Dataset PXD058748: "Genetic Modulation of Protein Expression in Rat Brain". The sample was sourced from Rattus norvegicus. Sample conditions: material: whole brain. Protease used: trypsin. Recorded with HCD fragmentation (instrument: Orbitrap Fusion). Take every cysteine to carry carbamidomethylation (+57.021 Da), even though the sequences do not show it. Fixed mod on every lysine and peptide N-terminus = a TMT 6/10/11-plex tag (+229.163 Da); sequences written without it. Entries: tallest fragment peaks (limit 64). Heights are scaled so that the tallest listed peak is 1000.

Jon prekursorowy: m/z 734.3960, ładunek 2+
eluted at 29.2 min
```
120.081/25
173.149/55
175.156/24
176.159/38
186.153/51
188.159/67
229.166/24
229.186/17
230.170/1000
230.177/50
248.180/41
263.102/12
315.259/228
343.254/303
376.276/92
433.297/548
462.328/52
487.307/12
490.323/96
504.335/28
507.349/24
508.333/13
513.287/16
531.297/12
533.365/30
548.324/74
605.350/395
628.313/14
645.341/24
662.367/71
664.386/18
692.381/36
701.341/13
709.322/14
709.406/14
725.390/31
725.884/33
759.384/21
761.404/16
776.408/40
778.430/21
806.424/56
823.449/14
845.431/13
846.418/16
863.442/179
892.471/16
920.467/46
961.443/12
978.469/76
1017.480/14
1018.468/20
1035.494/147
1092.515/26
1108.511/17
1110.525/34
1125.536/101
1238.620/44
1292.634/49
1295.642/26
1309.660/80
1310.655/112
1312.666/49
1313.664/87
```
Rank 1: LFDSNNDGK
Confidence in the match: 99%
Share of listed intensity explained: 79%
Backbone bonds with an ion: 8 of 8
Source protein: Calbindin (Calb1, P07171)
Protein positions: 153-161
Protein's organism: Rattus norvegicus
Stretches of unproven order: none
Annotated peaks: 230.170 [whole tag] | 433.297 [y2] | 605.350 [b3] | 343.254 [b1] | 315.259 [a1] | 863.442 [y6] | 1035.494 [b7] | 1125.536 [y8] | 490.323 [b2] | 376.276 [y1] | 978.469 [y7] | 548.324 [y3] | 662.367 [y4] | 806.424 [b5] | 462.328 [a2] | 920.467 [b6] | 776.408 [y5] | 692.381 [b4] | 725.884 [precursor-NH3++] | 725.390 [precursor-H2O++] | 1092.515 [b8] | 120.081 [immonium F] | 645.341 [y4-NH3] | 759.384 [y5-NH3] | 778.430 [a5] | 1018.468 [b7-NH3] | 664.386 [a4] | 1108.511 [y8-NH3] | 892.471 [a6] | 846.418 [y6-NH3] | 1017.480 [b7-H2O] | 845.431 [y6-H2O] | 531.297 [y3-NH3] | 961.443 [y7-NH3] | 263.102 [internal-FD]